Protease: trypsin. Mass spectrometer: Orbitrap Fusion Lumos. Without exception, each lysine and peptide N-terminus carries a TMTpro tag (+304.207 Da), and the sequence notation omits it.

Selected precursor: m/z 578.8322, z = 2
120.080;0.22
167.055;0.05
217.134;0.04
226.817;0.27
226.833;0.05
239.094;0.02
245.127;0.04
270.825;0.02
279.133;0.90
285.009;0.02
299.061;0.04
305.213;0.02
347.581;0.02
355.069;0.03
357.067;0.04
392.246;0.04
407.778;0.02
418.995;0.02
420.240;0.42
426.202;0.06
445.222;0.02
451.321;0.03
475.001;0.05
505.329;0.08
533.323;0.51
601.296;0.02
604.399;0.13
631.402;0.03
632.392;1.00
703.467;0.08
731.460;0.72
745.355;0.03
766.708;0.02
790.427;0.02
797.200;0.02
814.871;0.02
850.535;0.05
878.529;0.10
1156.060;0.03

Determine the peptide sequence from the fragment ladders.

Neutral mass 1155.650 Da (precursor m/z 578.8322, 2+).

b series, read from the N-terminus, starting from a proton (1.007):
b1 420.240: +419.233 = D with the terminal +304.21
b2 533.323: +113.083 = L/I
b3 632.392: +99.069 = V
b4 731.460: +99.068 = V
b5 878.529: +147.069 = F
Gap from the last b ion to MH+ - H2O: 260.12 = a gap that could be L/I + M(+15.99), or P + Y

Result: DLVVF<260.12>, incomplete where a mass is shown. L is written for L/I.

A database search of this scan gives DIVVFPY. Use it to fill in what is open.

PY weighs 260.116, for the gap of 260.12.
Total: 1155.650 Da calculated, 1155.650 Da from the precursor.

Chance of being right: 0.90
Assignments: y2 = 279.13; y3 = 426.20; b1 = 420.24; b2 = 533.32; b3 = 632.39; b4 = 731.46; b5 = 878.53; a1 = 392.25; a2 = 505.33; a3 = 604.40; a4 = 703.47; a5 = 850.54; int FP-CO = 217.13; int FP = 245.13; imm. F = 120.08; whole tag = 305.21